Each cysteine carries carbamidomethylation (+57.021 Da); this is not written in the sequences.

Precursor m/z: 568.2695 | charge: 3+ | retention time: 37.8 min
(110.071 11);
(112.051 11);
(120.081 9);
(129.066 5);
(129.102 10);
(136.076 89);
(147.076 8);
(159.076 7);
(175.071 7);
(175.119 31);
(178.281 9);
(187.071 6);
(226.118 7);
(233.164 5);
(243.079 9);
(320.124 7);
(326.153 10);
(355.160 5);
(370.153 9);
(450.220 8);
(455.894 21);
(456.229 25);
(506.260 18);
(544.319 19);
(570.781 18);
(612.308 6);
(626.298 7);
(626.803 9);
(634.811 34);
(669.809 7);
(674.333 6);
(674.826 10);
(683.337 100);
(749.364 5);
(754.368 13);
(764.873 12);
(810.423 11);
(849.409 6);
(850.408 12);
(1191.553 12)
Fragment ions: 175.119 is y1; 754.368 is y6; 506.260 is y8++; 570.781 is y9++; 634.811 is y10++; 683.337 is y11++; 455.894 is y11+++; 764.873 is y12++; 175.071 is b2; 626.298 is y10-NH3++; 674.333 is y11-H2O++; 674.826 is y11-NH3++; 320.124 is b3-H2O; 147.076 is a2; 226.118 is int. PQ; 355.160 is int. PQE; 612.308 is int. PQETR; 110.071 is Imm-H; 136.076 is Imm-Y; 456.229 is y11+++ M+1; 626.803 is y10-NH3++ M+1
Sequences that fit:
* SSYPQETRPVHMDR 99%
Modifications: none
Chemical formula: C71H111N23O24S
Precursor error: -1.5 ppm
Organism: Mus musculus
Order not fixed by the main ion series: T7-R8, P9-D13

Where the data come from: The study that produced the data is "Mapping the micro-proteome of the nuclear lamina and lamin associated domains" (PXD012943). Taxon: Mus musculus. The sample was digested using trypsin. MS instrument: LTQ Orbitrap | fragmentation: HCD.